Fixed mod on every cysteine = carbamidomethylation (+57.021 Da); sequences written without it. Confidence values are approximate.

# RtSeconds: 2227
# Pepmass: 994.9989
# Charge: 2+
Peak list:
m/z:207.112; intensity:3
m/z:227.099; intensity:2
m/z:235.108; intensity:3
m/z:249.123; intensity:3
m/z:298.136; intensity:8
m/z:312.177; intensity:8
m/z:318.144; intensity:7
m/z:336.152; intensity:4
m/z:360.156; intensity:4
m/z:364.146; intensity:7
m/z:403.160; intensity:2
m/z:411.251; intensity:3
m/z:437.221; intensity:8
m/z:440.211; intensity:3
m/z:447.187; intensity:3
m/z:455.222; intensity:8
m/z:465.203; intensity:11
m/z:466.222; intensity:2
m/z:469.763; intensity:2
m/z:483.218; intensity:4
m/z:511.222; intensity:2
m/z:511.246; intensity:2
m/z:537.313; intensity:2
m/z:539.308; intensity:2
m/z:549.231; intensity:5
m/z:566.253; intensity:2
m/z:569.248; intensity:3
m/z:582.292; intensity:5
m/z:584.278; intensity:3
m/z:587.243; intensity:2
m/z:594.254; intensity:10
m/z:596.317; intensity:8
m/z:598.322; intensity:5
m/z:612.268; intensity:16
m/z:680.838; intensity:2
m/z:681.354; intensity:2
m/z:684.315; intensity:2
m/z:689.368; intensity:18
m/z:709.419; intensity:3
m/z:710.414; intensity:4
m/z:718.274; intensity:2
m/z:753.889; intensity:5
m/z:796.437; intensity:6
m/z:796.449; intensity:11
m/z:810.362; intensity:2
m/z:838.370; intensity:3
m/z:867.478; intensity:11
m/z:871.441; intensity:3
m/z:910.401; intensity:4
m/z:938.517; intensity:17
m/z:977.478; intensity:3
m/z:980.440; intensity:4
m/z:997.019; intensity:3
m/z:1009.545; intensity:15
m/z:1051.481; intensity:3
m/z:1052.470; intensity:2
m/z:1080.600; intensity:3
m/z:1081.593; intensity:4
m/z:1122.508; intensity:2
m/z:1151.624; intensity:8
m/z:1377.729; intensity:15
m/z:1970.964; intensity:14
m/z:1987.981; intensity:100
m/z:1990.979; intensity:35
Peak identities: 312.18 (y2+), 411.25 (y3+), 539.31 (y4+), 596.32 (y5+), 709.42 (y6+), 796.44 (y7+), 867.48 (y8+), 938.52 (y9+), 469.76 (y9++), 1009.55 (y10+), 1080.60 (y11+), 1151.62 (y12+), 1377.73 (y14+), 689.37 (y14++), 753.89 (y15++), 249.12 (b2+), 336.15 (b3+), 483.22 (b4+), 612.27 (b5+), 838.37 (b7+), 980.44 (b9+), 1051.48 (b10+), 1122.51 (b11+), 318.14 (b3-H2O+), 594.25 (b5-H2O+), 440.21 (internal-PEAAA)
Rank 1: FTSFEPEAAAAASLGQVHR, probability 99%
Modifications: none
Molecular formula: C88H133N25O28
Calculated mass: 1987.9752 Da
Mass error: +4.0 ppm
Cleavages seen: 15 of 18

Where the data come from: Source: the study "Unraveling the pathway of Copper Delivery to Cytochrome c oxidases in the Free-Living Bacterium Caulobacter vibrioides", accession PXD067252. Taxonomy: Caulobacter vibrioides NA1000. Conditions of this sample: strain: NA1000; material: whole cells. The peptides come from proteins digested with trypsin. The mass spectrometer used for acquisition was timsTOF Pro.